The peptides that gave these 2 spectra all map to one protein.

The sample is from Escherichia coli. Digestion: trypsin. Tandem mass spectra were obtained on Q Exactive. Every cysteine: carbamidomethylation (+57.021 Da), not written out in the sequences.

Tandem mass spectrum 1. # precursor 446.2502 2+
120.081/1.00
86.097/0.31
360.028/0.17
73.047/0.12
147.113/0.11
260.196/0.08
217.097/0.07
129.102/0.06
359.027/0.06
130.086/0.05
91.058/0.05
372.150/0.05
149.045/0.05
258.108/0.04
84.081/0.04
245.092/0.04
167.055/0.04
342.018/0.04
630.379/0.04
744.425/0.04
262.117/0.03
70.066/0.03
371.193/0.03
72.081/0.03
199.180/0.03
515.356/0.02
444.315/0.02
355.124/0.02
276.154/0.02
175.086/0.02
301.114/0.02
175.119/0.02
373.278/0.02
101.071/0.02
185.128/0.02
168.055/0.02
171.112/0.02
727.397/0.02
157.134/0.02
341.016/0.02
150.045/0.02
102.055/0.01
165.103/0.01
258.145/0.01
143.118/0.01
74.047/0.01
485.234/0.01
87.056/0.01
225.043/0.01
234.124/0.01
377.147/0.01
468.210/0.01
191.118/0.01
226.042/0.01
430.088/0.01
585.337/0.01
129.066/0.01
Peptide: FNN(deam)AAIIK
Conf.: secure, 99%
Peak assignments: [(84.08, "immonium K-NH3"), (86.10, "immonium L/I"), (87.06, "immonium N"), (120.08, "immonium F"), (129.10, "y1-H2O"), (130.09, "y1-NH3"), (147.11, "y1"), (157.13, "int. AI-CO"), (185.13, "int. AI"), (234.12, "a2"), (245.09, "b2-NH3"), (258.11, "int. N(deam)AA"), (260.20, "y2"), (262.12, "b2"), (301.11, "int. NN(deam)A"), (371.19, "int. N(deam)AAI"), (372.15, "int. NN(deam)AA"), (373.28, "y3"), (377.15, "b3"), (444.32, "y4"), (515.36, "y5"), (630.38, "y6"), (727.40, "y7-NH3"), (744.43, "y7")]

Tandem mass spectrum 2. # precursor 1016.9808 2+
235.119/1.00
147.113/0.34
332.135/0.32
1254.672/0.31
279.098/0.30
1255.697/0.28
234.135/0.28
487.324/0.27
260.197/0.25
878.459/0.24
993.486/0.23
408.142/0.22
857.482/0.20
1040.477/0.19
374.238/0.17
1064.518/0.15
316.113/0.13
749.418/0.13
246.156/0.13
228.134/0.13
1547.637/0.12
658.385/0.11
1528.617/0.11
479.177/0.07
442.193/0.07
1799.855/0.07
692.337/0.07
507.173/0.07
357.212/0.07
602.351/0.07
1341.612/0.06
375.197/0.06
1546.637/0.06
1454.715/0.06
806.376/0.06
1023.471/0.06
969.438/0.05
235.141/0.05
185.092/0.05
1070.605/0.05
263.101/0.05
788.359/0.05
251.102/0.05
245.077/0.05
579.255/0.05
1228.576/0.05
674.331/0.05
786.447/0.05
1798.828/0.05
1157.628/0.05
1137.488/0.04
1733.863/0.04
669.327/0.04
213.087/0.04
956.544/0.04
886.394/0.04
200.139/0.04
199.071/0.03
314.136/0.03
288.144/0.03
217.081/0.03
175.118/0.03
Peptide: HPDTQLNYAN(deam)EFDLNIK
Conf.: secure, 99%
Peak assignments: [(147.11, "y1"), (185.09, "int. PD-CO"), (199.07, "int. DT-H2O"), (200.14, "int. LN-CO"), (213.09, "int. PD"), (217.08, "int. DT"), (228.13, "int. LN"), (235.12, "b2"), (245.08, "int. N(deam)E"), (260.20, "y2"), (263.10, "int. FD"), (314.14, "int. PDT"), (316.11, "int. AN(deam)E"), (332.14, "b3-H2O"), (357.21, "y3-NH3"), (374.24, "y3"), (442.19, "int. PDTQ"), (479.18, "int. YAN(deam)E"), (487.32, "y4"), (507.17, "int. N(deam)EFD"), (579.26, "b5"), (602.35, "y5"), (674.33, "b6-H2O"), (692.34, "b6"), (749.42, "y6"), (788.36, "b7-H2O"), (806.38, "b7"), (878.46, "y7"), (969.44, "b8"), (993.49, "y8"), (1040.48, "b9"), (1064.52, "y9"), (1137.49, "b10-H2O"), (1341.61, "y11"), (1454.72, "y12"), (1528.62, "b13-H2O"), (1546.64, "b13"), (1798.83, "y15")]

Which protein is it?
Protease 7 (ompT, P58603).

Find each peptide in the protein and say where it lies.
FNNAAIIK (66-73), HPDTQLNYANEFDLNIK (121-137).

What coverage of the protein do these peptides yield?
Coverage = 25/317 residues = 8%.